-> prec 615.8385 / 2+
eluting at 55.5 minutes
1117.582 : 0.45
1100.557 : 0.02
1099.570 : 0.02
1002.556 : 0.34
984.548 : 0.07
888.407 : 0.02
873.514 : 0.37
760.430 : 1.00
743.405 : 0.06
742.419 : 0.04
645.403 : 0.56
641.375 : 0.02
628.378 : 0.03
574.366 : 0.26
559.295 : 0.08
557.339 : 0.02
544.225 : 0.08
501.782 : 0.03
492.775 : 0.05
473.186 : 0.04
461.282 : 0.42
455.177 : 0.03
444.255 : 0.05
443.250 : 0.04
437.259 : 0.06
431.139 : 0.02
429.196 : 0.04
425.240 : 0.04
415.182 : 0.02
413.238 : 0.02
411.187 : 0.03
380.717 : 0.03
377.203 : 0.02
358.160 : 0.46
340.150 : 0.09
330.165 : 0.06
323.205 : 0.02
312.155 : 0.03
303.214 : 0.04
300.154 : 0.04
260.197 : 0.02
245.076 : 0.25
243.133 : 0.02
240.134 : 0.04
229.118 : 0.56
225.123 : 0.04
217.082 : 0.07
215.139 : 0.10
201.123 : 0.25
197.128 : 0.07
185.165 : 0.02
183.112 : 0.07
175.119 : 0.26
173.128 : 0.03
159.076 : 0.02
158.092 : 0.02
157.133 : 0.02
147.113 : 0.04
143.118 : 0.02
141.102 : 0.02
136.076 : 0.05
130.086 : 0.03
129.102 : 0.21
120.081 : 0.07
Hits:
1. IDEIDAIGTKR, 50%
2. IDELDAIGTKR, 50%
Labelled peaks for the leading candidate:
158.09: y1-NH3
159.08: internal-GT
175.12: y1
201.12: a2
215.14: internal-EI-CO
217.08: internal-DE-CO
225.12: internal-EI-H2O
229.12: b2
243.13: internal-EI
245.08: internal-DE
300.15: internal-IDA
303.21: y2
323.21: y6++
330.17: a3
340.15: b3-H2O
358.16: b3
380.72: y7++
413.24: internal-IDAI
429.20: internal-EIDA
437.26: y8++
444.26: y4-NH3
461.28: y4
473.19: internal-DEID
492.78: y9-H2O++
501.78: y9++
557.34: y5-NH3
559.30: y10++
574.37: y5
628.38: y6-NH3
645.40: y6
742.42: y7-H2O
743.41: y7-NH3
760.43: y7
873.51: y8
984.55: y9-H2O
1002.56: y9
1099.57: y10-H2O
1100.56: y10-NH3
1117.58: y10

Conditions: Origin (species): Homo sapiens. Sample details: clinical group: histologically normal; time: fetal; material: testis; extract: basic reversed-phase peptide fractionation; method: basic reversed-phase fractionation, LTQ Orbitrap Elite; fraction: 06. Fragmentation: HCD.